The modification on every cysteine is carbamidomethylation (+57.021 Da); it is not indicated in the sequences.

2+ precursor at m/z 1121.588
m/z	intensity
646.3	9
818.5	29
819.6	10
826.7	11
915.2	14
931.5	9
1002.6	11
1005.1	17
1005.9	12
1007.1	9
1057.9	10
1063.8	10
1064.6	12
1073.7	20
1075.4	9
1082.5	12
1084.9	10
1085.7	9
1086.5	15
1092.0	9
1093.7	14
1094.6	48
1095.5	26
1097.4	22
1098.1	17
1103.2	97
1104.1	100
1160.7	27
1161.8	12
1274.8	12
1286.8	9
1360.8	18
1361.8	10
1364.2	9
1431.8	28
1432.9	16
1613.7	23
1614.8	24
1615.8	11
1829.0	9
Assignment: AAAEAGPDGAASLSAAITALSASLR (0.90)
Modifications: none; Chemical formula: C94H160N28O35; Explained intensity: 32%; Bonds covered: 9 of 24; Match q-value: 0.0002; Protein: Uncharacterized protein (CHLRE_16g650700v5, A0A2K3CST5); Neutral mass: 2241.161 Da; Order not shown by the fragments: A1-A5, G6-A10, S12-L13, T18-A19, L20-R25
Labelled peaks: y6+ 646.3; y8+ 818.5; y9+ 931.5; y10+ 1002.6; y11+ 1073.7; y12+ 1160.7; y14+ 1360.8; y15+ 1431.8; y20+ 1829.0; y20++ 915.2; b13+ 1082.5; b13-H2O+ 1064.6; y8+ 13C 819.6; y12+ 13C 1161.8; y14+ 13C 1361.8; y15+ 13C 1432.9

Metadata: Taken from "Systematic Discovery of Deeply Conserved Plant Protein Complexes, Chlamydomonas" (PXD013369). This sample is of Chlamydomonas reinhardtii origin. Sample details: run type: fraction series; strain: UTEX 2337 (cell wall-less); material: whole cells; extract: nuclear extract (CelLytic PN kit); method: size exclusion fractionation (BioSep-SEC-s4000), Orbitrap Fusion; fraction: 14. Peptides were produced with trypsin as the protease. MS2 resolution: low (0.5 m/z tolerance).